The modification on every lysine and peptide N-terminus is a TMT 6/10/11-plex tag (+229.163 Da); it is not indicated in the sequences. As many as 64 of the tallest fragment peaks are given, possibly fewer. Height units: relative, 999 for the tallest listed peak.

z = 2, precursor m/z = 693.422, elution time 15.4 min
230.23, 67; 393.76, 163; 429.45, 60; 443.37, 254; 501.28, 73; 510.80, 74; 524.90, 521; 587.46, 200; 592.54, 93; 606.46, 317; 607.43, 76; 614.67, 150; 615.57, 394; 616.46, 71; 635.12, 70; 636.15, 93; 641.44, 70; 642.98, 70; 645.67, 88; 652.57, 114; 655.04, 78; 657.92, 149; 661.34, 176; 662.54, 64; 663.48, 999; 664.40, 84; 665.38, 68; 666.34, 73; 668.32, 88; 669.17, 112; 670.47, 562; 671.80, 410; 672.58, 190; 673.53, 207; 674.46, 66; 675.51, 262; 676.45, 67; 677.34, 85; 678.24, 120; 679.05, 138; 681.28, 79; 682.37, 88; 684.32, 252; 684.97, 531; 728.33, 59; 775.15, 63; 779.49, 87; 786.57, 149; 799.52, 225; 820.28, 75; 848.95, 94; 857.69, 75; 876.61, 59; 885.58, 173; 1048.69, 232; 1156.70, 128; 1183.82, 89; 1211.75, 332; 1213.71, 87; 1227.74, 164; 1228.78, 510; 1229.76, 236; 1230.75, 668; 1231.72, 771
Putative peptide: KAQVYYR
Probability correct: 0.99
Elemental formula: C59[13C]8H106N14[15N]2O15
Intensity explained: 24%
Bonds covered: 6 of 6
Protein's organism: Homo sapiens
Peak assignments:
- 524.90: b5^2
- 1211.75: b6
- 606.46: b6^2
- 443.37: b4^2
- 684.32: precursor-18^2
- 1048.69: b5
- 799.52: y6
- 587.46: b1
- 885.58: b4
- 786.57: b3
- 857.69: a4
- 501.28: y3
- 641.44: b2-17
- 728.33: y5

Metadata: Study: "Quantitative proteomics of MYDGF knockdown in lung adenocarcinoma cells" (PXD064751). Sample from Homo sapiens. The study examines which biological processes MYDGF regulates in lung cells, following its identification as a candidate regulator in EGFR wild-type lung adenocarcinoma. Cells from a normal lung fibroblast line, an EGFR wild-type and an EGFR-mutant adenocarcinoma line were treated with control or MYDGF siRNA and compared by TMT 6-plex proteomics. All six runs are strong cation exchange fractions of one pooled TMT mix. The proteins had been digested by trypsin. MS instrument: Orbitrap Fusion Lumos | fragmentation: CID. Low-resolution MS/MS; allow 0.5 m/z on fragment masses.